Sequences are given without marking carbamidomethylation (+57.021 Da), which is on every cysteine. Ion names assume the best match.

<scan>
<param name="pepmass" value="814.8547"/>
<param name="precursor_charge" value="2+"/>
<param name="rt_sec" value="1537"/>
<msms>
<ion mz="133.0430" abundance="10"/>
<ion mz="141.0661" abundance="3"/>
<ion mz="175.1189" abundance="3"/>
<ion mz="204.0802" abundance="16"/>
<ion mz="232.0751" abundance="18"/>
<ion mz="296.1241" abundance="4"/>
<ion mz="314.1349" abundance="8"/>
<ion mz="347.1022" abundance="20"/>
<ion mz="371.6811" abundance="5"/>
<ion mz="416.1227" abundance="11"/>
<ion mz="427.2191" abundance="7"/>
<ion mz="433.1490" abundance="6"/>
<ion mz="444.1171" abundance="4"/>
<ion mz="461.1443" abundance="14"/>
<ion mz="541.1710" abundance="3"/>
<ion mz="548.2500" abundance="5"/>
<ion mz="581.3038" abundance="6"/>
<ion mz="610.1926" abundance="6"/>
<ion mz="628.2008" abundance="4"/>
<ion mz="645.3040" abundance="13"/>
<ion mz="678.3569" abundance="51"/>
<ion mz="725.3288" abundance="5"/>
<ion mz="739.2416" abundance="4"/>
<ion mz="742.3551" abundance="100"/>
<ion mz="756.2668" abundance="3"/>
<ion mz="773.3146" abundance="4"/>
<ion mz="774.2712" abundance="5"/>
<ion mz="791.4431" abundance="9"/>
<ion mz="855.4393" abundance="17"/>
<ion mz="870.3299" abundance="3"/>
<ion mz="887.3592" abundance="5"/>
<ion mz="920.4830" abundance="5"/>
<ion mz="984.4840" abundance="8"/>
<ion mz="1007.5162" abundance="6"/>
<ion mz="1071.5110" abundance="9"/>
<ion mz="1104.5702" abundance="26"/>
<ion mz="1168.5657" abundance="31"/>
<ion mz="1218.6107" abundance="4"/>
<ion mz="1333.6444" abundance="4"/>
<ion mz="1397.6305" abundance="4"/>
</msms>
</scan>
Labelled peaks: 175.1189 -> y1, 548.2500 -> y4, 645.3040 -> y5, 742.3551 -> y6, 855.4393 -> y7, 984.4840 -> y8, 1071.5110 -> y9, 1168.5657 -> y10, 1397.6305 -> y12, 232.0751 -> b2, 347.1022 -> b3, 461.1443 -> b4, 774.2712 -> b7, 887.3592 -> b8, 581.3038 -> y5-CH4SO, 678.3569 -> y6-CH4SO, 725.3288 -> y6-NH3, 791.4431 -> y7-CH4SO, 920.4830 -> y8-CH4SO, 1007.5162 -> y9-CH4SO, 1104.5702 -> y10-CH4SO, 1218.6107 -> y11-CH4SO, 1333.6444 -> y12-CH4SO, 444.1171 -> b4-NH3, 541.1710 -> b5-NH3, 628.2008 -> b6-NH3, 756.2668 -> b7-H2O, 870.3299 -> b8-NH3, 133.0430 -> a1, 204.0802 -> a2, 433.1490 -> a4, 296.1241 -> internal PSE-H2O, 314.1349 -> internal PSE, 427.2191 -> internal PSEL
Match: CADNPSELPPPM[+15.9949]ER
P(correct): 99%
Modifications: oxidation on M12 | Chemical formula: C66H105N19O25S2 | Precursor mass error: -1.3 ppm | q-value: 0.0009 | Source protein: Segment polarity protein dishevelled homolog DVL-3 (DVL3, Q92997) | Residues: 92-105 | Species: Homo sapiens | Observed mass: 1627.695 Da | Residues the ladder does not order: C1-A2, P11-E13

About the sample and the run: The material is from Homo sapiens. Enzymatic digestion was performed using trypsin. The mass spectrometer used was LTQ Orbitrap Elite, with HCD as the fragmentation method.